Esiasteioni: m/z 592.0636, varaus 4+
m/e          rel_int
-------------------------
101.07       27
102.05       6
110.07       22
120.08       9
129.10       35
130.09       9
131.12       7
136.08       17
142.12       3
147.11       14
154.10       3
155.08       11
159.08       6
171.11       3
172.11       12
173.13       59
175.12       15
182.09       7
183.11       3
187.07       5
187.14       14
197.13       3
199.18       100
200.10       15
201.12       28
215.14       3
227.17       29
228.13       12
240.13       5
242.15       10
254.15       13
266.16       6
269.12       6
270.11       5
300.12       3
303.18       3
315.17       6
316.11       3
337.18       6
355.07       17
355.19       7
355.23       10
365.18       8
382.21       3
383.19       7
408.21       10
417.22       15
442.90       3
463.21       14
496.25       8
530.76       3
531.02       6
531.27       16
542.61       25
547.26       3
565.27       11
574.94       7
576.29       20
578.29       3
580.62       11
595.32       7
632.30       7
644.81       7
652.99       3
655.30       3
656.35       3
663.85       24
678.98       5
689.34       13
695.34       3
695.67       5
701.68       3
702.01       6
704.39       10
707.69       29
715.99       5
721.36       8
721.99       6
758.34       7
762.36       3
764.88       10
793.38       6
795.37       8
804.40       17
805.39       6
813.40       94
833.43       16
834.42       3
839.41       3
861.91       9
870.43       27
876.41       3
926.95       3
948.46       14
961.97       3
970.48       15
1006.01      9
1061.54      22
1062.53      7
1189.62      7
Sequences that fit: {"IIQASLNPSDHKLDEKLC[+57.0215]QR": "confident, 99%"}
Modifications: carbamidomethylation on C18; Formula: C100H169N31O33S; Theoretical neutral mass: 2364.2220 Da; Error: +1.4 ppm; Matched intensity: 67%; Backbone bonds with an ion: 18 of 19; Protein: Speriolin (SPATC1, Q76KD6); Organism: Homo sapiens; Order not shown by the fragments: none
Peak identities:
  101.07 immonium Q
  102.05 immonium E
  110.07 immonium H
  159.08 int(AS)
  172.11 int(QA-CO)
  173.13 int(SL-CO)
  175.12 y1
  183.11 int(SL-H2O)
  199.18 a2
  200.10 int(QA)
  201.12 int(SL)
  227.17 b2
  228.13 int(LN)
  242.15 int(IQ)
  266.16 int(HK)
  300.12 int(PSD)
  303.18 y2
  315.17 int(SLN)
  355.23 b3
  408.21 y6-H2O²⁺
  417.22 y6²⁺
  442.90 y10³⁺
  463.21 y3
  531.27 y8²⁺
  542.61 y13³⁺
  565.27 int(PSDHK)
  576.29 y4
  580.62 y14³⁺
  595.32 y9²⁺
  663.85 y10²⁺
  704.39 y5
  721.36 y11²⁺
  764.88 y12²⁺
  804.40 y13-H2O²⁺
  813.40 y13²⁺
  833.43 y6
  861.91 y14-NH3²⁺
  870.43 y14²⁺
  926.95 y15²⁺
  948.46 y7
  961.97 y16-NH3²⁺
  970.48 y16²⁺
  1006.01 y17²⁺
  1061.54 y8
  1189.62 y9

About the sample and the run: The analysed material came from Homo sapiens. The sample: material: ejaculated spermatozoa. Digested with trypsin. Fragmented using HCD.